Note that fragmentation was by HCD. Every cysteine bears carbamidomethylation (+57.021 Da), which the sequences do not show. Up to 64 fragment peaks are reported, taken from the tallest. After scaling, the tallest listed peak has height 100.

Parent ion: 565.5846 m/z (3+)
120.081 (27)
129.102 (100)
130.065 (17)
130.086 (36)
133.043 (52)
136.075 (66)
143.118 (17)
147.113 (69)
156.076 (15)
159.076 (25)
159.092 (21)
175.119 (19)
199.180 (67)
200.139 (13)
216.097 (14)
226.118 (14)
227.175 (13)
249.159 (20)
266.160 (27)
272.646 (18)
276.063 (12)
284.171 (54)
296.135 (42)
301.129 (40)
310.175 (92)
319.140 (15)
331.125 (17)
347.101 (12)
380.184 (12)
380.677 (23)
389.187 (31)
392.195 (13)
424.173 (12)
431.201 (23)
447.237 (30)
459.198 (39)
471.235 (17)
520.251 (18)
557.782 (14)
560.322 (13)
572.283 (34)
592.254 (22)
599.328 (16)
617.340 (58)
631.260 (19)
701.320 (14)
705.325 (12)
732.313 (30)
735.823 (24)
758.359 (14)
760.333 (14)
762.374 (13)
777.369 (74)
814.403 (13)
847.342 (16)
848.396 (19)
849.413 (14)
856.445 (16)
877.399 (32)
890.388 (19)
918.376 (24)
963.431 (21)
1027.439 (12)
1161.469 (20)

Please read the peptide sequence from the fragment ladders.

The precursor has m/z 565.5846 and charge 3+, which gives a neutral mass of 1693.732 Da.

y series read C-terminus first; origin at water plus a proton (19.018):
y1 147.113: +128.095 = K
y2 284.171: +137.058 = H
y3 447.237: +163.066 = Y
y4 560.322: +113.085 = L/I
y5 617.340: +57.018 = G
y6 777.369: +160.029 = C(+57.02)
y(n) 963.431: +186.062 = maybe W, or A + D, or E + G; order not shown
Going from the last y ion to the whole peptide (MH+): 731.31 = residues left unassigned

Starting from a proton (1.007), the b series reads from the N-terminus:
b2 159.076: +158.069 = maybe A + S, or G + T; order not shown
b3 296.135: +137.059 = H
b4 459.198: +163.063 = Y
b5 572.283: +113.085 = L/I
b6 732.313: +160.030 = C(+57.02)
b7 847.342: +115.029 = maybe D
b8 918.376: +71.034 = A

From these steps alone: (158.069 Da)HYLC(115.029 Da)ACGLYHK. L is written for L/I.

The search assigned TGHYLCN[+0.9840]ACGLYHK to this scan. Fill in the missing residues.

TG weighs 158.069, for the gap of 158.069.
N[+0.9840] weighs 115.027, for the gap of 115.029.
Peptide mass: 1693.734 Da (calculated).

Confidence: secure
Interpreted peaks: 147.113 = y_1; 284.171 = y_2; 447.237 = y_3; 560.322 = y_4; 617.340 = y_5; 777.369 = y_6; 389.187 = y_6(2+); 963.431 = y_8; 159.076 = b_2; 296.135 = b_3; 459.198 = b_4; 572.283 = b_5; 732.313 = b_6; 847.342 = b_7; 424.173 = b_7(2+); 918.376 = b_8; 129.102 = y_1-H2O; 130.086 = y_1-NH3; 266.160 = y_2-H2O; 380.677 = y_6-NH3(2+); 431.201 = a_4; 890.388 = a_8; 276.063 = internal CN[+0.9840]; 301.129 = internal HY; 347.101 = internal CN[+0.9840]A; 471.235 = internal GHYL; 133.043 = imm. C(cam); 136.075 = imm. Y